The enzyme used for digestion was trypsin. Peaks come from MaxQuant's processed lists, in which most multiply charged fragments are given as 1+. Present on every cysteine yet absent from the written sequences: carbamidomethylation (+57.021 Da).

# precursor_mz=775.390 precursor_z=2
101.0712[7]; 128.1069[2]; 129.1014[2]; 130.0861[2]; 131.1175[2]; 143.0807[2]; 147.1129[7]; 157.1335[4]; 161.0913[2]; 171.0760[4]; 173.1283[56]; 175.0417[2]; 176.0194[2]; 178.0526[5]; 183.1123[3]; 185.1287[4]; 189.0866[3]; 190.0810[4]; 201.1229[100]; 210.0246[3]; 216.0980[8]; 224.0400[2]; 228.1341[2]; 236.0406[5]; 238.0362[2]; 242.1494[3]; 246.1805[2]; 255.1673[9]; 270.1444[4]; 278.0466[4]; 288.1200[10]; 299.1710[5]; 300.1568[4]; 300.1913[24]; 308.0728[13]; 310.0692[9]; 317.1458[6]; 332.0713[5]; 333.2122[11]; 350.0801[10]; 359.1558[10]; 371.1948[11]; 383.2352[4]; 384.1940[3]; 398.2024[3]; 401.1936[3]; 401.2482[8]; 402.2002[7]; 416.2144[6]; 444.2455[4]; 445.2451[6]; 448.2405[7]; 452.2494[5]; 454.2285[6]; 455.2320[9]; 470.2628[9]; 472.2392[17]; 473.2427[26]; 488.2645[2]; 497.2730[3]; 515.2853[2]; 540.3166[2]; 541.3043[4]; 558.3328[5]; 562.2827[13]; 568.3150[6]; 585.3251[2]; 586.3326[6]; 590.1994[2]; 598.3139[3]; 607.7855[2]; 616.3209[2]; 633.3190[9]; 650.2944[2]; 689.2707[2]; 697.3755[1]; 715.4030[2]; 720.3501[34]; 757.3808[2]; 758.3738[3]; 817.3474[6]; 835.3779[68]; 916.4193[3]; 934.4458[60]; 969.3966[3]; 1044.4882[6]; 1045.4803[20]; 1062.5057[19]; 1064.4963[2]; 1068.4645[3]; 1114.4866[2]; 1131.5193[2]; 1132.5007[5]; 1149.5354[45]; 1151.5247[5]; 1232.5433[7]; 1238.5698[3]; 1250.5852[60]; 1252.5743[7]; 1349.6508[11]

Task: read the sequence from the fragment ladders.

The neutral mass is 1548.765 Da for the 2+ precursor at m/z 775.390.

The y series goes from the C-terminus, and its starting value is water plus a proton (19.018):
y1 147.1129: +128.0951 = K
y2 246.1805: +99.0676 = V
y3 333.2122: +87.0317 = S
y4 448.2405: +115.0283 = D
y5 562.2827: +114.0422 = N
y6 633.3190: +71.0363 = A
y7 720.3501: +87.0311 = S
y8 835.3779: +115.0278 = D
y9 934.4458: +99.0679 = V
y10 1062.5057: +128.0599 = Q
y11 1149.5354: +87.0297 = S
y12 1250.5852: +101.0498 = T
y13 1349.6508: +99.0656 = V
Interval from the last y ion to the full peptide (MH+): 200.12 = a gap that fits L/I + S, or T + V (order open)

b series | from N-terminus | start H+ (1.007):
b2 201.1229: +200.1156 = a gap that fits L/I + S, or T + V (order open)
b3 300.1913: +99.0684 = V
b 715.4030: +415.2117 = a gap (residues unknown)

What the steps support is [200.1156]VTSQVDSANDSVK; they leave the rest open.

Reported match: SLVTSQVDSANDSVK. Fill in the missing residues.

200.1156 Da is SL, whose residues add up to 200.116.
The whole peptide comes to 1548.763 Da, against 1548.765 measured.

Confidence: 0.99
Peak annotations: 201.1229 = b2 | 835.3779 = y8 | 1250.5852 = y12 | 934.4458 = y9 | 173.1283 = a2 | 1149.5354 = y11 | 720.3501 = y7 | 300.1913 = b3 | 1045.4803 = y10-NH3 | 1062.5057 = y10 | 562.2827 = y5 | 333.2122 = y3 | 1349.6508 = y13 | 633.3190 = y6 | 470.2628 = b5-H2O | 216.0980 = internal SQ | 448.2405 = y4 | 101.0712 = imm. Q | 147.1129 = y1 | 317.1458 = internal TSQ | 1044.4882 = y10-H2O | 416.2144 = internal VTSQ | 1132.5007 = y11-NH3 | 171.0760 = internal TS-H2O | 183.1123 = b2-H2O | 189.0866 = internal TS | 598.3139 = b6-H2O | 129.1014 = y1-H2O | 130.0861 = y1-NH3 | 228.1341 = internal QV | 161.0913 = internal TS-CO | 246.1805 = y2 | 715.4030 = b7 | 1131.5193 = y11-H2O